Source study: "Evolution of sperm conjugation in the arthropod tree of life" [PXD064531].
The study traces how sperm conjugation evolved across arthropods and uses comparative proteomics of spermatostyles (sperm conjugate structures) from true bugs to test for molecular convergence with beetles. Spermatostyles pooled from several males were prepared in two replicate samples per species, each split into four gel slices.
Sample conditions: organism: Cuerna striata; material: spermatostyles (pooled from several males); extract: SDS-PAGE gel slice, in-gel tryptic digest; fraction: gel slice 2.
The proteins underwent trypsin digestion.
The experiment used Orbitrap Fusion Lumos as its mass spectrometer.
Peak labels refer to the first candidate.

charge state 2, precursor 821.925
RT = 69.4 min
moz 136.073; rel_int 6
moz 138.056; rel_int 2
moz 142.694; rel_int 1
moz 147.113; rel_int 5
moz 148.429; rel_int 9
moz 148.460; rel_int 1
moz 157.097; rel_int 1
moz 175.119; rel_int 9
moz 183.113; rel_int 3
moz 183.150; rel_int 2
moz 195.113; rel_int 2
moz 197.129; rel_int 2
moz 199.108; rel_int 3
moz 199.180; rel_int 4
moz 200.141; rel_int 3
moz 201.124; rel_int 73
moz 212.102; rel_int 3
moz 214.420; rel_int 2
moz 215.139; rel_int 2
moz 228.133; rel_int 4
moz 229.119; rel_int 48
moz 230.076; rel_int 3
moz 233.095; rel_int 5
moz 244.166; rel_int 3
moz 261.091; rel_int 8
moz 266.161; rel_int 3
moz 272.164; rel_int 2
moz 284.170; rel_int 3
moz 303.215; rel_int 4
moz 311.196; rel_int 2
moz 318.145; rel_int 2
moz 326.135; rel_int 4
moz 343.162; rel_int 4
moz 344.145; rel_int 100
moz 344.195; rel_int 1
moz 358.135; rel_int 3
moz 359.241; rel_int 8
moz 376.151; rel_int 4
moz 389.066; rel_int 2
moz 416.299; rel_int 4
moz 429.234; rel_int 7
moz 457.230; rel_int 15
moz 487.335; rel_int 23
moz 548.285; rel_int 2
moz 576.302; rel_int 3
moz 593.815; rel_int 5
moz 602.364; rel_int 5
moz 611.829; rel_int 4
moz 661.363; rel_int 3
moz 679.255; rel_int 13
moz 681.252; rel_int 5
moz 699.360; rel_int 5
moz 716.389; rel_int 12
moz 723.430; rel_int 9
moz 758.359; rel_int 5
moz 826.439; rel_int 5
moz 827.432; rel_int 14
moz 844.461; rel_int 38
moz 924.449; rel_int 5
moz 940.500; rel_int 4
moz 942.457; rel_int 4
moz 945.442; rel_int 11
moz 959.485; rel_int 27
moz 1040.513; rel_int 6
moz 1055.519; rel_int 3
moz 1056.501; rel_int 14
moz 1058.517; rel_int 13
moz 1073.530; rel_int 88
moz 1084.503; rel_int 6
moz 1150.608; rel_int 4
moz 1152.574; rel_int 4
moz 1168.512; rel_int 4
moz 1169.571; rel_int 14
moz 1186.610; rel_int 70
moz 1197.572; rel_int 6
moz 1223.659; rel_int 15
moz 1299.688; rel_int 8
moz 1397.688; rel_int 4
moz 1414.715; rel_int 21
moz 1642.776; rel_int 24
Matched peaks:
147.113	y_1+
200.141	int(LN-CO)
201.124	a_2+
228.133	int(LN)
229.119	b_2+
230.076	int(ND)
303.215	y_2+
326.135	b_3-H2O+
343.162	int(LND)
344.145	b_3+
358.135	int(NDQ)
416.299	y_3+
429.234	a_4+
457.230	b_4+
487.335	y_4+
593.815	y_10++
602.364	y_5+
699.360	y_12-NH3++
826.439	y_7-H2O+
827.432	y_7-NH3+
844.461	y_7+
942.457	y_8-NH3+
959.485	y_8+
1055.519	y_9-H2O+
1056.501	y_9-NH3+
1073.530	y_9+
1169.571	y_10-NH3+
1186.610	y_10+
1299.688	y_11+
1397.688	y_12-NH3+
1414.715	y_12+
Peptide: DIDILNDQNDALRK (prob. 0.99)
Mods: none | Molecular formula: C68H115N21O26 | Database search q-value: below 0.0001 | Neutral mass: 1641.835 Da | Order not fixed by the main ion series: D1-I2, Q8-N9